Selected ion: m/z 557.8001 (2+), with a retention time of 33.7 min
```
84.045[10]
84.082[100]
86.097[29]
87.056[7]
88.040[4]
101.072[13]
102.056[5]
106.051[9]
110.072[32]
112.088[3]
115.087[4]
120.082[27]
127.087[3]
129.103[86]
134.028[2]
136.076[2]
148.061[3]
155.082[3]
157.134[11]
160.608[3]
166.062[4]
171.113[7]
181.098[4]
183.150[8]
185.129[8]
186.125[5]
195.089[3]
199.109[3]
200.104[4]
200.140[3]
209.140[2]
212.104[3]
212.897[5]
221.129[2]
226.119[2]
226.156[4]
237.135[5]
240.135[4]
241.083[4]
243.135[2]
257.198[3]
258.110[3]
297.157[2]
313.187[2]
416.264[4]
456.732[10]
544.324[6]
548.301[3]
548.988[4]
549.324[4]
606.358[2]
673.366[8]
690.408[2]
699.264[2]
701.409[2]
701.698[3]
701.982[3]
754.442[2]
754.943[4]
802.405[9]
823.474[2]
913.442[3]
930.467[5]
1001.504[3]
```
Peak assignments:
416.264 y(3)
544.324 y(4)
673.366 y(5)
802.405 y(6)
930.467 y(7)
1001.504 y(8)
185.129 b(2)
313.187 b(3)
243.135 y(2)-NH3
913.442 y(7)-NH3
456.732 y(7)-H2O^2+
157.134 a(2)
84.045 E-H2O immonium
86.097 L/I immonium
101.072 Q immonium
102.056 E immonium
112.088 R-NH3 immonium
Best candidate: LAQEEQRQL, 0.99
Chemical formula: C46H79N15O17
Calculated mass: 1113.5778 Da
Mass error: +7.0 ppm
Intensity explained: 25%
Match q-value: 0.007
Protein match: E3 ubiquitin-protein ligase TRIM58 (TRIM58, Q8NG06)
Position in protein: 193-201
Precursor neutral mass: 1113.586 Da

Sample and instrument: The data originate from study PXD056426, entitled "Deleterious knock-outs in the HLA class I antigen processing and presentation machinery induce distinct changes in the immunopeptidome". Sample origin: Homo sapiens. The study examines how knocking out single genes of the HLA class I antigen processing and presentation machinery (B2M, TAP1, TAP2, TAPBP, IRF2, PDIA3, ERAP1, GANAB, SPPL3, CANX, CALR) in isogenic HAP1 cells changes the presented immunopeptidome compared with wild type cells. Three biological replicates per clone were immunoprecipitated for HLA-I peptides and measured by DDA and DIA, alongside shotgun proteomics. Sample conditions: strain: HAP1; material: cultured cells; extract: HLA class I immunopeptides (W6/32 immunoprecipitation). Data were acquired on peptides that had not been treated with a protease. The instrument in this experiment was Q Exactive HF; ions were fragmented by HCD.